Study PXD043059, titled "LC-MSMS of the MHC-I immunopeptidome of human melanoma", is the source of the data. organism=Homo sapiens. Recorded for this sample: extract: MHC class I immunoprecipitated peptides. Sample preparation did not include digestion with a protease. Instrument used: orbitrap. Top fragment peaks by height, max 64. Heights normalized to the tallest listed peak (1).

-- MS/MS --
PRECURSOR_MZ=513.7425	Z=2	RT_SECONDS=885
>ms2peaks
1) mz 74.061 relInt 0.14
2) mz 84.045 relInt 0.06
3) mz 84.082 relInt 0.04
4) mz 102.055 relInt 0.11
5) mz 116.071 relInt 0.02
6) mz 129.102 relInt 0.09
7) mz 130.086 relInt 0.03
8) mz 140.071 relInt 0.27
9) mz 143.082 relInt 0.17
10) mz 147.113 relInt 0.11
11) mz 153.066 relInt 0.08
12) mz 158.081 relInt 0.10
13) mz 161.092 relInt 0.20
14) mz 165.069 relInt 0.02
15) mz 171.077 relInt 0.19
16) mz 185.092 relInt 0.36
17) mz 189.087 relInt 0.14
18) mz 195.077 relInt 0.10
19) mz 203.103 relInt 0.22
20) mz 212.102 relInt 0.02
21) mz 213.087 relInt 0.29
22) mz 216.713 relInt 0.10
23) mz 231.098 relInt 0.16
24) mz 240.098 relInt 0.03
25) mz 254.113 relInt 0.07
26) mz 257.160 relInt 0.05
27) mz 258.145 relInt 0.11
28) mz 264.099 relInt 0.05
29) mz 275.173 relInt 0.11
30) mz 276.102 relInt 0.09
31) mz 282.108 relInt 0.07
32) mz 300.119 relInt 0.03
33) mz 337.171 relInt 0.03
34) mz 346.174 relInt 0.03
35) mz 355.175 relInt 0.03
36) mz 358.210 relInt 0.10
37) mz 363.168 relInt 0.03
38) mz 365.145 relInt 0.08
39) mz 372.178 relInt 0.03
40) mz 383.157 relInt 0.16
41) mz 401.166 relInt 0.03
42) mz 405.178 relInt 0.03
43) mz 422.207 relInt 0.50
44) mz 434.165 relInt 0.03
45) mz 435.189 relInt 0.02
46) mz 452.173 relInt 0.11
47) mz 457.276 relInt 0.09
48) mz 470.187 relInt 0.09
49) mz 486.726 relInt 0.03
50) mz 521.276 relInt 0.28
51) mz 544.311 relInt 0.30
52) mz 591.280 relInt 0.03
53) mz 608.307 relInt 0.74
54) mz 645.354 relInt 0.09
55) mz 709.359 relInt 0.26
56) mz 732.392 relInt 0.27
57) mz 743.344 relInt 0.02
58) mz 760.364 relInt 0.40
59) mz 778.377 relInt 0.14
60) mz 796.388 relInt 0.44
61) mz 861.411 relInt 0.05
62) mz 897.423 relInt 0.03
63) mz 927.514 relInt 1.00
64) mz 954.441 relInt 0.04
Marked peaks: 147.113 [y1 +K], 275.173 [y2 +Q], 422.207 [y3 +M(ox)], 521.276 [y4 +V], 608.307 [y5 +S], 709.359 [y6 +T], 796.388 [y7 +S], 231.098 [b2 +ET], 129.102 [y1-H2O], 130.086 [y1-NH3], 257.160 [y2-H2O], 258.145 [y2-NH3], 358.210 [y3-CH4SO], 405.178 [y3-NH3], 457.276 [y4-CH4SO], 544.311 [y5-CH4SO], 591.280 [y5-NH3], 645.354 [y6-CH4SO], 346.174 [y6-H2O++], 732.392 [y7-CH4SO], 778.377 [y7-H2O], 213.087 [b2-H2O], 300.119 [b3-H2O], 401.166 [b4-H2O], 102.055 [a1], 203.103 [a2], 161.092 [int TS-CO], 171.077 [int TS-H2O], 189.087 [int TS], 276.102 [int M(ox)Q], 435.189 [int TSVM(ox)], 74.061 [imm T], 84.045 [imm E-H2O], 84.082 [imm K-NH3]
Likeliest peptide: ETSTSVM(ox)QK
Match confidence: 0.99
Mods: oxidation on M7
Intensity explained: 60%
Bonds covered: 7 of 8
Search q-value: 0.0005
Protein: Nonsense-mediated mRNA decay factor SMG9 (SMG9, Q9H0W8)
Measured neutral mass: 1025.470 Da